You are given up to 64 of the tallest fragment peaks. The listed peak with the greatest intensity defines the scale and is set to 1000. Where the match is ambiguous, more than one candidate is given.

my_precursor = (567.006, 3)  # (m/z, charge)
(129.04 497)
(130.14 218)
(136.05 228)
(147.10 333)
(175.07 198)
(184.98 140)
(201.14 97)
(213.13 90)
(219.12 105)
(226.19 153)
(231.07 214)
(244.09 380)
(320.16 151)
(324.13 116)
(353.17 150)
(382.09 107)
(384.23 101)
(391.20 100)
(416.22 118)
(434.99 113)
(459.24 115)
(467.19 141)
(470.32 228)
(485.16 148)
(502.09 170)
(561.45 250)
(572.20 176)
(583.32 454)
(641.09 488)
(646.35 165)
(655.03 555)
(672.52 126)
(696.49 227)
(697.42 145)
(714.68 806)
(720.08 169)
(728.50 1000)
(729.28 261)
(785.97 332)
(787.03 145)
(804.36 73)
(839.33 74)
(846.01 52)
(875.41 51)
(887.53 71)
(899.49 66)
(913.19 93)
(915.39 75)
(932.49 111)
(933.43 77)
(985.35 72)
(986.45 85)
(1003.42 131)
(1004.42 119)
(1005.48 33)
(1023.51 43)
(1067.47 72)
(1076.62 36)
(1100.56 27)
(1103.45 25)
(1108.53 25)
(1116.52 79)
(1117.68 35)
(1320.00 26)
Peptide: RVTILIAQQREFPK
Assignment confidence: confident
Other possibilities: none found
PTMs: none; Chemical formula: C77H131N23O20; Share of listed intensity explained: 45%; Cleavages seen: 9 of 13; Protein: acetyl-CoA carboxylase (LOC108715603, A0A1L8HZX3); Residues: 1428-1441
Peaks accounted for: 129.04 y(1)-H2O or a(1), 147.10 y(1), 226.19 y(2)-H2O, 244.09 y(2), 384.23 b(7)++, 391.20 y(3), 467.19 y(7)++, 470.32 b(4), 583.32 b(5), 646.35 b(11)-NH3++ or b(11)-H2O++, 655.03 b(11)++, 696.49 b(6), 728.50 b(12)++, 804.36 y(6), 915.39 y(7)-NH3, 932.49 y(7), 933.43 y(7) isotope, 986.45 y(8)-NH3, 1003.42 y(8), 1023.51 b(9), 1116.52 y(9), 1117.68 y(9) isotope

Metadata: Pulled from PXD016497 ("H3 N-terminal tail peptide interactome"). Sample organism: Xenopus laevis. Sample details: material: egg extract; extract: biotinylated H3.3 N-terminal tail peptide pull-down, streptavidin beads. The protease used was trypsin. Fragmentation by HCD; spectra measured on Orbitrap Fusion. Fragment m/z values are accurate only to about 0.5.